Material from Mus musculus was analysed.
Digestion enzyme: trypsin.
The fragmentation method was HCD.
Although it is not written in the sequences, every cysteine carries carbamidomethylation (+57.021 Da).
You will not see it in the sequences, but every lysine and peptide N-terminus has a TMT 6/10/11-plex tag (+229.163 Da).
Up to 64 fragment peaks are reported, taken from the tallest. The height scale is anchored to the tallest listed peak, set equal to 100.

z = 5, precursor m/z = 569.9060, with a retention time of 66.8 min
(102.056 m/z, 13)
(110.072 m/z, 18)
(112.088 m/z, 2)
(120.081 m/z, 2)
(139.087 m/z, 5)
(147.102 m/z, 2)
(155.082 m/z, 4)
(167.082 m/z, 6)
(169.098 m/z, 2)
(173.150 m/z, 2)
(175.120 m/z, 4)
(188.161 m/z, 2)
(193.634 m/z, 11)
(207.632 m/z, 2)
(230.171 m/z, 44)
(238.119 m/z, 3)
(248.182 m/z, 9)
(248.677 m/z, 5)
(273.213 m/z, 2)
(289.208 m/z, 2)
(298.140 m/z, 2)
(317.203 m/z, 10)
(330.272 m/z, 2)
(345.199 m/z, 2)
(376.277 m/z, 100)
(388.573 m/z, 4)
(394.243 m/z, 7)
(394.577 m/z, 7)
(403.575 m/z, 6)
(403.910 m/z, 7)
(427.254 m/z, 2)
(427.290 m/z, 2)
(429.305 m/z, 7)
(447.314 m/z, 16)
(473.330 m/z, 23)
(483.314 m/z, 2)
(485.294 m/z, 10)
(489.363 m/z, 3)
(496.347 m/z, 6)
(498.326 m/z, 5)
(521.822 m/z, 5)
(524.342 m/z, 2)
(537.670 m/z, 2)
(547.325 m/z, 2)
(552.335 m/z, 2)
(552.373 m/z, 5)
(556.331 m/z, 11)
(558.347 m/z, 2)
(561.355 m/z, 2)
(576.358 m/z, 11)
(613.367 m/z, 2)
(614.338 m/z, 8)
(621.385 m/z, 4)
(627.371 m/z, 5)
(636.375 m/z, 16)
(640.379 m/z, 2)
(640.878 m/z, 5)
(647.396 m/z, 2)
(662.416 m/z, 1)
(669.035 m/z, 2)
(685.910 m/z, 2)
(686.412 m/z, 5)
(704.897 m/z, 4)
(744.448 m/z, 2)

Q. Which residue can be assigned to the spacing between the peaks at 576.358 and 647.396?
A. The separation is 71.038, consistent with alanine (A) at residue mass 71.037.

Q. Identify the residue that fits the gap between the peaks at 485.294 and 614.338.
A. The distance between the peaks is 129.044, which fits the residue mass of glutamate (E), 129.043.

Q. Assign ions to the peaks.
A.
| m/z | ion |
|---|---|
| 376.277 | y1 |
| 447.314 | y2 |
| 576.358 | y3 |
| 647.396 | y4 |
| 744.448 | y5 |
| 317.203 | b1 |
| 485.294 | b3 |
| 614.338 | b4 |
| 521.822 | b6++ |
| 429.305 | y2-H2O |
| 558.347 | y3-H2O |
| 621.385 | y8-H3PO4++ |
| 685.910 | y9-H3PO4++ |
| 556.331 | b7-H3PO4++ |
| 640.379 | b9-H3PO4++ |
| 704.897 | b10-H3PO4++ |
| 289.208 | a1 |
| 169.098 | internal-PA |
| 298.140 | internal-PAE |
| 102.056 | imm E |
| 230.171 | tag ion |

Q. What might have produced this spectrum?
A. SPAEAKS[Phospho]PAEAKS[Phospho]PAEAK
Posterior probability: 0.99
Alternatives: none

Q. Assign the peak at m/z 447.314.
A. m/z 447.314 is due to y2, that is, the last 2 residues (AK), charge 1+.

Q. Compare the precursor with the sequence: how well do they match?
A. The expected m/z is 569.9042, making the error +3.1 ppm.

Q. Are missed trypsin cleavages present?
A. 2 in total, after K6 and K12.

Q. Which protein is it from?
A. Neurofilament heavy polypeptide (Nefh, P19246), residues 601 to 618.